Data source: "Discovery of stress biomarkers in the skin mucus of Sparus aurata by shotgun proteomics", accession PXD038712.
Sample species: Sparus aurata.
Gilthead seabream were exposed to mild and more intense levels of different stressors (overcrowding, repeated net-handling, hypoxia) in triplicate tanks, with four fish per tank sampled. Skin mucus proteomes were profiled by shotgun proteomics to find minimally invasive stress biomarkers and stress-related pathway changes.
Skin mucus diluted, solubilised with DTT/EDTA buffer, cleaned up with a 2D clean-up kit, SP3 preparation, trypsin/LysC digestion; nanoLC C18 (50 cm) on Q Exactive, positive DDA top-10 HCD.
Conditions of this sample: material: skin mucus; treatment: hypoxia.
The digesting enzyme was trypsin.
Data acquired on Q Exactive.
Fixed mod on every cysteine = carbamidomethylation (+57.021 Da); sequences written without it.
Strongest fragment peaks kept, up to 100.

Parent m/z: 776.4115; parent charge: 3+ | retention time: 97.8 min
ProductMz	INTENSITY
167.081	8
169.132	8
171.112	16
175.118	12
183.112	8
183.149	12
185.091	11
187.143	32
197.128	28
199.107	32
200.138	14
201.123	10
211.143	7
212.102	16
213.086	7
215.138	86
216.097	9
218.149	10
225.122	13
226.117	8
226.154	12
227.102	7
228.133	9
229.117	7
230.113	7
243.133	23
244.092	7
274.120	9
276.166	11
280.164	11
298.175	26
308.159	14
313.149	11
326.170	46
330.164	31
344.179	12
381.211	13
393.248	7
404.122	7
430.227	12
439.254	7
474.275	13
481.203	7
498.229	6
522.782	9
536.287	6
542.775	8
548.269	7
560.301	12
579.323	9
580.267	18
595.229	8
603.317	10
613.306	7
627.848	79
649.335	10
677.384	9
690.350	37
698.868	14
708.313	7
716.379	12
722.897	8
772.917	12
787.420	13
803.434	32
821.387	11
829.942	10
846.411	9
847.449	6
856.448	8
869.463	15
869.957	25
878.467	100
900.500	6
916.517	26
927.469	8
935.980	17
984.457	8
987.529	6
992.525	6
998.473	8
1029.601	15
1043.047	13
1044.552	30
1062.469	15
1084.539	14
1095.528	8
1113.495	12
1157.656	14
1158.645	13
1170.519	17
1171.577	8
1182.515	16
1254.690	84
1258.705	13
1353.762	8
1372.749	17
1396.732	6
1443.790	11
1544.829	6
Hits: {"EITLDPNTANTQLLLSEGNRK": 0.99}
Error: -0.1 ppm; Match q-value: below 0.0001; Measured neutral mass: 2326.213 Da; Stretches of unproven order: E1-I2, G18-K21
Annotation: 215.138: a2 | 225.122: b2-H2O | 243.133: b2 | 313.149: internal-PNT | 326.170: b3-H2O | 330.164: internal-TLD | 344.179: b3 | 439.254: b4-H2O | 474.275: y4 | 498.229: internal-PNTAN | 603.317: y5 | 690.350: y6 | 772.917: y14(2+) | 803.434: y7 | 829.942: y15(2+) | 869.463: y16-H2O(2+) | 869.957: y16-NH3(2+) | 878.467: y16(2+) | 916.517: y8 | 927.469: y17-NH3(2+) | 935.980: y17(2+) | 992.525: y18(2+) | 1029.601: y9 | 1043.047: y19(2+) | 1157.656: y10 | 1258.705: y11 | 1372.749: y12 | 1443.790: y13 | 1544.829: y14